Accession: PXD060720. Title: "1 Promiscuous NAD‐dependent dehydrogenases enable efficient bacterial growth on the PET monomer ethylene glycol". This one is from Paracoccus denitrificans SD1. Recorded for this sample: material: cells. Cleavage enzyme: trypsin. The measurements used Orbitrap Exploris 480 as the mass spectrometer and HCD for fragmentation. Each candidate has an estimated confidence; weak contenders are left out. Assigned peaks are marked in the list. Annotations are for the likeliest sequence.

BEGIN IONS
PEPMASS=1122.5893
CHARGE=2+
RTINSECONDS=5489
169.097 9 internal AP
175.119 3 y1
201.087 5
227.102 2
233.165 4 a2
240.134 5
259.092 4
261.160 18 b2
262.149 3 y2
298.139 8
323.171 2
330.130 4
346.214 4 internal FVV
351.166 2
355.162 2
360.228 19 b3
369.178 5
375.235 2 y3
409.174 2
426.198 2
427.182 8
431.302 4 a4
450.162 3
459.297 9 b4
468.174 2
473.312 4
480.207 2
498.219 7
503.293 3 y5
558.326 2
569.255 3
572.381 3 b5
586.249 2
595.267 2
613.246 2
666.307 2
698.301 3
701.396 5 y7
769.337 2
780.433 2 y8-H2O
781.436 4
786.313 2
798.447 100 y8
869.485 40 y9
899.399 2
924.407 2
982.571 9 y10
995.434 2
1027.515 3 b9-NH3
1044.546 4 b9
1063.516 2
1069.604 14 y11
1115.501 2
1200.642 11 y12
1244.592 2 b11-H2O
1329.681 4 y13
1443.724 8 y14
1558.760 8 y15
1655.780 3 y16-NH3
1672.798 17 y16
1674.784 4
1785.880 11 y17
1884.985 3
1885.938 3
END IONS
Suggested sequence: LFVVLNDNEMSIAPPTGALSR (prob. 99%)
Theoretical neutral mass: 2243.1620 Da; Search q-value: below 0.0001; Measured neutral mass: 2243.164 Da; Order not fixed by the main ion series: L1-F2, P15-T16, G17-A18